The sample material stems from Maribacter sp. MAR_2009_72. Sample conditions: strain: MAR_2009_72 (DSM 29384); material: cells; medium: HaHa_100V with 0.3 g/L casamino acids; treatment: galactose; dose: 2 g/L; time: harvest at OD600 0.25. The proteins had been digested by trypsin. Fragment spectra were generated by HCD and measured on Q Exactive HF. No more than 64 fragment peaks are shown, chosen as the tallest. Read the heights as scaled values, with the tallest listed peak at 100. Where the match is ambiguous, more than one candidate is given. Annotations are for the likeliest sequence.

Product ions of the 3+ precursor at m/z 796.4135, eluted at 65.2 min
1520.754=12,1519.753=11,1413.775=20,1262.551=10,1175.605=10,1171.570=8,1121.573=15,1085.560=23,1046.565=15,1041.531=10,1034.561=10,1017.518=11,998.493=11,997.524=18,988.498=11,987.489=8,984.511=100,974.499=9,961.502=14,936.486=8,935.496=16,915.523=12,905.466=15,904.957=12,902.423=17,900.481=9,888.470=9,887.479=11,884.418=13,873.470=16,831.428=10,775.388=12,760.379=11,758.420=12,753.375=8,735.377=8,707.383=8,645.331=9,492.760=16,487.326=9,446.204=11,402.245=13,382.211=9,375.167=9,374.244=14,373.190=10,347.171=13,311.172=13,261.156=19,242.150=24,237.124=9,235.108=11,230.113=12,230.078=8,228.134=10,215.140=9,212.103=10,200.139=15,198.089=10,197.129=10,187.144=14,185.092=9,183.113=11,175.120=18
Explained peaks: 175.120 -> y1, 402.245 -> y3, 645.331 -> y5, 758.420 -> y6, 984.511 -> y8, 492.760 -> y8++, 1085.560 -> y9, 228.134 -> b2, 902.423 -> b9, 1121.573 -> y21-NH3++, 311.172 -> b3-H2O, 884.418 -> b9-H2O, 1171.570 -> b12-H2O, 200.139 -> a2
Peptide matches:
- QVTTDVSGNLSSLTPELQDINR (90%)
Modifications: none
Formula: C99H167N29O39
Bonds covered: 8 of 21
Measured neutral mass: 2386.219 Da
Order not fixed by the main ion series: Q1-V2, T3-N9, L10-L13, P15-E16, Q18-D19, I20-N21